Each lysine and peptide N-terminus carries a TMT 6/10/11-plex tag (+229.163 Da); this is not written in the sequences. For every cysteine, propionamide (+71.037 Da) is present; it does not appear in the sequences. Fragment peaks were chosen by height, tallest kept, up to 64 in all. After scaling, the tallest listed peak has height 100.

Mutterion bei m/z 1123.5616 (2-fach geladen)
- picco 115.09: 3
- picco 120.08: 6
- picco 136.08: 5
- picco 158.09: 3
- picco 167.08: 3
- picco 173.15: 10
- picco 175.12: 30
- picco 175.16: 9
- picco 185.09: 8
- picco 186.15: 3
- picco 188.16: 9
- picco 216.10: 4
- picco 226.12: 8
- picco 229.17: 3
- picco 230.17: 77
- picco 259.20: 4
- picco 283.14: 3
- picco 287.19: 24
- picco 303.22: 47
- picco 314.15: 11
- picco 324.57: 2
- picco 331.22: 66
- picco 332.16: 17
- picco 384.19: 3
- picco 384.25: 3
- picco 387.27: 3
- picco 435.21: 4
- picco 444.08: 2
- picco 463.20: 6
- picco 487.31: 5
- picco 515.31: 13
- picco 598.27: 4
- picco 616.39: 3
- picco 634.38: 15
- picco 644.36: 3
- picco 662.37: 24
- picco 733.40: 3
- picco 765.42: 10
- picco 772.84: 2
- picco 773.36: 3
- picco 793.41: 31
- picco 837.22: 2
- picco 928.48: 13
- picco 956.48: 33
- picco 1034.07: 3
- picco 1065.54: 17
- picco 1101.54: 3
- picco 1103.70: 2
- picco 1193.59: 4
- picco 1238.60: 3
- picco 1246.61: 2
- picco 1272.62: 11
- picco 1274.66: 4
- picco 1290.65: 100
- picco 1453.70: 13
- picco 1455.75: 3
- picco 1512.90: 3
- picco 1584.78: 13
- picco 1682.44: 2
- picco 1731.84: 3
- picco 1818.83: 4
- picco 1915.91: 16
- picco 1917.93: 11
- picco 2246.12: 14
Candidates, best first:
- TPSFMYPQGTSSSQMVLR (0.99)
Mods: only the fixed ones
Molecular formula: C95[13C]4H157N24[15N]O30S2
Share of listed intensity explained: 83%
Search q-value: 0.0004
Protein match: Neurofascin (Nfasc, Q810U3)
Location: 243-260
Organism: Mus musculus
Measured neutral mass: 2245.109 Da
Order not fixed by the main ion series: T10-S12, S13-M15, V16-L17
Interpreted peaks:
120.08 → Imm-F
136.08 → Imm-Y
158.09 → y1-NH3
167.08 → internal PS-H2O
175.12 → y1
185.09 → internal PS
216.10 → internal SQ
226.12 → internal PQ
230.17 → intact tag
283.14 → internal PQG
303.22 → a1
314.15 → internal PSF-H2O
331.22 → b1
332.16 → internal PSF
384.19 → internal PQGT
387.27 → y3
463.20 → internal PSFM
487.31 → a3
515.31 → b3
634.38 → a4
644.36 → b4-H2O
662.37 → b4
733.40 → y6
765.42 → a5
793.41 → b5
928.48 → a6
956.48 → b6
1065.54 → y10
1193.59 → y11
1238.60 → b9
1290.65 → y12
1453.70 → y13
1584.78 → y14
1731.84 → y15
1818.83 → y16
1915.91 → y17
2246.12 → parent

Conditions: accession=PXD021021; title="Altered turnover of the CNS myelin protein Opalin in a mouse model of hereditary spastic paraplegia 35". The analysed material came from Mus musculus. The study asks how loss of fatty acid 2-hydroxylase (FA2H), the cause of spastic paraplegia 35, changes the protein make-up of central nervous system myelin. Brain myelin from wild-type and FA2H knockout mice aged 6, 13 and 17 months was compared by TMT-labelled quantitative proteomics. Recorded for this sample: material: brain myelin; mixed conditions: wild type and FA2H knockout at 6, 13 and 17 months. Digestion enzyme: trypsin. Analysis was carried out on LTQ Orbitrap Velos. Fragment peaks have been charge-reduced to 1+ wherever their charge could be determined.